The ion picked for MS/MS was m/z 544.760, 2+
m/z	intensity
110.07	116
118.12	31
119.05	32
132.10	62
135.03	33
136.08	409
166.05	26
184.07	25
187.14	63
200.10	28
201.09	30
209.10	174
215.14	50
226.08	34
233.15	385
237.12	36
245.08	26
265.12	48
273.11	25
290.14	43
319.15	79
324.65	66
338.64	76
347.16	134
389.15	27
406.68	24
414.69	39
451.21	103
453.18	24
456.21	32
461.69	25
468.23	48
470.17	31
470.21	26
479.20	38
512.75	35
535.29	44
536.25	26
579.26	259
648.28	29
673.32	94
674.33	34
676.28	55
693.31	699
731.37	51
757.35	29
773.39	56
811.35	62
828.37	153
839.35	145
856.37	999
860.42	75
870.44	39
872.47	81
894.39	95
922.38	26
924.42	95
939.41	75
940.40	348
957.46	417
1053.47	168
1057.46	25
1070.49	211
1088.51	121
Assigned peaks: 110.07: imm. H | 132.10: y1 | 136.08: imm. Y | 200.10: internal AQ | 209.10: b2 | 215.14: y2-H2O | 233.15: y2 | 237.12: internal YT-CO | 265.12: internal YT | 290.14: b5++ | 319.15: b3-H2O | 338.64: b6-NH3++ | 347.16: b6++ | 451.21: b4 | 470.21: b8-H2O++ | 536.25: p-NH3++ | 579.26: b5 | 676.28: b6-NH3 | 693.31: b6 | 828.37: a7 | 839.35: b7-NH3 | 856.37: b7 | 939.41: b8-H2O | 1088.51: p
Call: HAQNQNYTL
Posterior probability: 99%
Alternative assignments: none
Calculated mass: 1087.5047 Da
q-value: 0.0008
Protein: Myelin regulatory factor (MYRF, Q9Y2G1)
Protein positions: 511-519
Species: Homo sapiens
Measured neutral mass: 1087.505 Da

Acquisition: The sample derives from Homo sapiens. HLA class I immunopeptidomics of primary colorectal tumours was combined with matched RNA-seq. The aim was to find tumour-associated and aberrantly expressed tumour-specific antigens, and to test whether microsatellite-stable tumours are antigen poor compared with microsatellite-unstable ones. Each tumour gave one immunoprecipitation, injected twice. The sample: material: primary tumor tissue (rectum); clinical group: rectum adenocarcinoma; extract: HLA class I peptides (W6/32 immunoprecipitation). Was there a digestion step? No, the peptides were measured without protease treatment. Source instrument: Orbitrap Ascend.